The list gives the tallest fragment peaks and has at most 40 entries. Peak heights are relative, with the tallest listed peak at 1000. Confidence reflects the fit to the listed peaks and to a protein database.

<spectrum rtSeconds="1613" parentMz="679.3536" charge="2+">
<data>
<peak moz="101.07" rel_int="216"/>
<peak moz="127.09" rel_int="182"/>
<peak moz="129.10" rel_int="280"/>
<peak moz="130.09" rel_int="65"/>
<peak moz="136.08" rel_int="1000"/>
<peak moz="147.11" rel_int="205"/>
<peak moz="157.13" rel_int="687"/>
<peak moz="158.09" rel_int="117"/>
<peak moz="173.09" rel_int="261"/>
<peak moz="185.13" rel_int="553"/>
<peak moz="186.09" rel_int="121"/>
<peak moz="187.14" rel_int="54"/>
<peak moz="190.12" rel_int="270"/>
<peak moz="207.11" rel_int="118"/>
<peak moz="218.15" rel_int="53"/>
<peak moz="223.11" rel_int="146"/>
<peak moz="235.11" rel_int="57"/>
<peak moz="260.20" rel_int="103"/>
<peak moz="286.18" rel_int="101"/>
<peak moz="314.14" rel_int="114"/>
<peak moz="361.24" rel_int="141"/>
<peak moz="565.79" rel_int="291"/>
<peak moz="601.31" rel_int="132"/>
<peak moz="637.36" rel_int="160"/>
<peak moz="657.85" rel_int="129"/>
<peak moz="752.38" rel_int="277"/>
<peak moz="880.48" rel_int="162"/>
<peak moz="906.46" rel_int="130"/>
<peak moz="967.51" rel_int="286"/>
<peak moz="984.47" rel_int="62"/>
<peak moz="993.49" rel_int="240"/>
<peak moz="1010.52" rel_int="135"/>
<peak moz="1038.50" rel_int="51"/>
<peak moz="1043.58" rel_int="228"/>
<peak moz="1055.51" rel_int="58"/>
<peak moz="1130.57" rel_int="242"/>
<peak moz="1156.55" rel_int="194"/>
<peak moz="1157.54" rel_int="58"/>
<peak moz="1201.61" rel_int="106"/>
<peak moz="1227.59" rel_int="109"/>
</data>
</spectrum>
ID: none found
Neutral mass: 1356.693 Da

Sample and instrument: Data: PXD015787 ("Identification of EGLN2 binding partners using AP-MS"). Sample: Homo sapiens. Cleaved with trypsin. Acquisition details: instrument Q Exactive, fragmentation HCD.